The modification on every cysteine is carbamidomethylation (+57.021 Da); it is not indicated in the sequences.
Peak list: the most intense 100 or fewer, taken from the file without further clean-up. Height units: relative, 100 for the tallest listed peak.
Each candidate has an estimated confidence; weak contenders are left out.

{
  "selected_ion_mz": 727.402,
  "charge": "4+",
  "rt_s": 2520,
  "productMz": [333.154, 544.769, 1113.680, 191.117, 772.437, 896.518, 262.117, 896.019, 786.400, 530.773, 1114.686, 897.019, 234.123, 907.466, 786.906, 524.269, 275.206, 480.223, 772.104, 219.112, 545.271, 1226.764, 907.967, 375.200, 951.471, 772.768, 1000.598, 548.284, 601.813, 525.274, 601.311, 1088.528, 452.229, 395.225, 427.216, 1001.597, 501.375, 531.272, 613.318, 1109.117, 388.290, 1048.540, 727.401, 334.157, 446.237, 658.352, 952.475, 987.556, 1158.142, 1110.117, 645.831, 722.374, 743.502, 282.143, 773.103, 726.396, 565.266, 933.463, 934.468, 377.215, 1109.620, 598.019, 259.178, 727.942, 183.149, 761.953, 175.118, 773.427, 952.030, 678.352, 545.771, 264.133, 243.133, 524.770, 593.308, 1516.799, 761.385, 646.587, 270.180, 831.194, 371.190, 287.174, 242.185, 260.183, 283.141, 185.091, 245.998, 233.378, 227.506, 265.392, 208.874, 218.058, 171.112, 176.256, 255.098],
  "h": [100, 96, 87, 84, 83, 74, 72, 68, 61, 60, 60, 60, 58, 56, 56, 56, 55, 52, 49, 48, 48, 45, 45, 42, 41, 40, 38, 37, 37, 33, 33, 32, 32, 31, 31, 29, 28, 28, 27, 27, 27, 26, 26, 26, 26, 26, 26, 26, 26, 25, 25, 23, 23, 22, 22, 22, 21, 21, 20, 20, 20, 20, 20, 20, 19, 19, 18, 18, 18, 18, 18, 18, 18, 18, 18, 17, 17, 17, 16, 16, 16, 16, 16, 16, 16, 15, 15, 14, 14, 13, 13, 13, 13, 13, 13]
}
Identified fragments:
275.206  y2
388.290  y3
501.375  y4
743.502  y6
1000.598  y8
1113.680  y9
1226.764  y10
896.019  y16++
1109.117  y20++
772.104  y21+++
219.112  b2
333.154  b3
480.223  b4
593.308  b5
952.030  y17-NH3++
191.117  a2
452.229  a4
727.401  precursor++++
264.133  int(PPS-H2O)
282.143  int(PPS)
371.190  int(IEQ)
375.200  int(NFL)
395.225  int(LPPS)
427.216  int(PSIE)
524.269  int(PPSIE)
565.266  int(PTATGH)
334.157  b3 iso1
525.274  int(PPSIE) iso1
772.437  y21+++ iso1
772.768  y21+++ iso2
773.103  y21+++ iso3
896.518  y16++ iso1
897.019  y16++ iso2
1001.597  y8 iso1
1109.620  y20++ iso1
1110.117  y20++ iso2
1114.686  y9 iso1
Assignment: AFNFLPPSIEPTATGHIIEQIEIIKK, 0.99
Molecular formula: C136H216N32O38; Bond coverage: 13 of 25; Source protein: Cysteine--tRNA ligase (cysS, A5FHM5); Residues: 119-144; Organism: Flavobacterium johnsoniae; Measured neutral mass: 2905.579 Da; Order taken from the database: A1-F2, P7-E10, P11-H16, E19-Q20, I21-E22

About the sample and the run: This one is from Flavobacterium johnsoniae UW101. Recorded for this sample: strain: UW101; material: soluble fraction; extract: SDS-PAGE gel bands, trypsin digest. The proteins had been digested by trypsin. MS used: Orbitrap Fusion Lumos.